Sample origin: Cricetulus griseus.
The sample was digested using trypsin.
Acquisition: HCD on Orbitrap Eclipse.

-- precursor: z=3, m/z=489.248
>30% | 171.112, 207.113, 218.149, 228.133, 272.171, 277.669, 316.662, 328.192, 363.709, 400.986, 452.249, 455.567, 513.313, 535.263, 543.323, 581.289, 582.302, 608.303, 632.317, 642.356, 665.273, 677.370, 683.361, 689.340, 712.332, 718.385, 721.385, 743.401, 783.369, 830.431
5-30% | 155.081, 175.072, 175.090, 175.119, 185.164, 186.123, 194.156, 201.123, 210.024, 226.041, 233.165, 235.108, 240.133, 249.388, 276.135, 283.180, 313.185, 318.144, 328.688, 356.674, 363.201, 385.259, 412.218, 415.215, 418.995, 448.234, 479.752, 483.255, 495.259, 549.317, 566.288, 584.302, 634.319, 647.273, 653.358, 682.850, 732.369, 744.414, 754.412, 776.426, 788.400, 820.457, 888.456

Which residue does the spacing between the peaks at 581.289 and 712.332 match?
The gap is 131.043, which matches methionine (M), residue mass 131.040.

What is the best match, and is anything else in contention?
TPGKEAVAMESFAK, high, 99%

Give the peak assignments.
{"a2+": 171.11, "y2-NH3+": 201.12, "y2+": 218.15, "a3+": 228.13, "y6++": 356.67, "int PGKE": 412.22, "y4+": 452.25, "y13+++": 455.57, "int PGKEA": 483.26, "b5-H2O+": 495.26, "b6-H2O+": 566.29, "y5+": 581.29, "b6+": 584.30, "y12++": 634.32, "y13++": 682.85, "y6+": 712.33, "b8+": 754.41, "y7+": 783.37}
Probable second peptide in the scan: FSTEQLPR, 2+, precursor 489.25. Ions: y1+ 175.12, b2+ 235.11, y2+ 272.17, y4+ 513.31, y5+ 642.36, y6+ 743.40, y7+ 830.43